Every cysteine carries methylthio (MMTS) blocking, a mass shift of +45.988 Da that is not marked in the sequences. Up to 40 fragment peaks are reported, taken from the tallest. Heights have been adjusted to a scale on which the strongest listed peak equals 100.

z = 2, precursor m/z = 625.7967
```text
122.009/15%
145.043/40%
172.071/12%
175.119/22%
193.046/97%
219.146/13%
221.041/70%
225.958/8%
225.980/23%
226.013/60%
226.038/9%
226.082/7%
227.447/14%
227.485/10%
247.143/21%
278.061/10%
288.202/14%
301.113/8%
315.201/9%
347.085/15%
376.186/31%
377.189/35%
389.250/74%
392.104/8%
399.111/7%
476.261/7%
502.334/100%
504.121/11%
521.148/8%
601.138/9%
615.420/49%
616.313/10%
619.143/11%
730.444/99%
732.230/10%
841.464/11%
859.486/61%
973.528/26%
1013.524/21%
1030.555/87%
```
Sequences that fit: {"CAGNEDIITLR": "very high, 99%"}
PTMs: only the fixed ones; Molecular formula: C50H87N15O18S2; Precursor mass error: -0.5 ppm; Share of listed intensity explained: 71%; Bond coverage: 9 of 10; Species: Homo sapiens; Precursor neutral mass: 1249.579 Da
Annotation:
```text
122.009/15% "a1"
145.043/40% "?"
172.071/12% "internal GN"
175.119/22% "y1"
193.046/97% "a2"
219.146/13% "?"
221.041/70% "b2"
225.958/8% "?"
225.980/23% "?"
226.013/60% "?"
226.038/9% "?"
226.082/7% "?"
227.447/14% "?"
227.485/10% "?"
247.143/21% "?"
278.061/10% "b3"
288.202/14% "y2"
301.113/8% "internal GNE"
315.201/9% "?"
347.085/15% "?"
376.186/31% "?"
377.189/35% "?"
389.250/74% "y3"
392.104/8% "b4"
399.111/7% "?"
476.261/7% "?"
502.334/100% "y4"
504.121/11% "b5-NH3"
521.148/8% "b5"
601.138/9% "?"
615.420/49% "y5"
616.313/10% "?"
619.143/11% "b6-NH3"
730.444/99% "y6"
732.230/10% "b7-NH3"
841.464/11% "?"
859.486/61% "y7"
973.528/26% "y8"
1013.524/21% "y9-NH3"
1030.555/87% "y9"
```

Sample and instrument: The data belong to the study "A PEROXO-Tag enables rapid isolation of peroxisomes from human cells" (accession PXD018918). Taxonomy: Homo sapiens. Experimental condition: strain: HEK293T; material: whole-cell lysate; extract: none (whole-cell digest); pool: Control-PEROXO and HA-PEROXO cells combined, high pH fractionated. The enzyme used for digestion was trypsin. Tandem mass spectra were obtained on Q Exactive HF-X.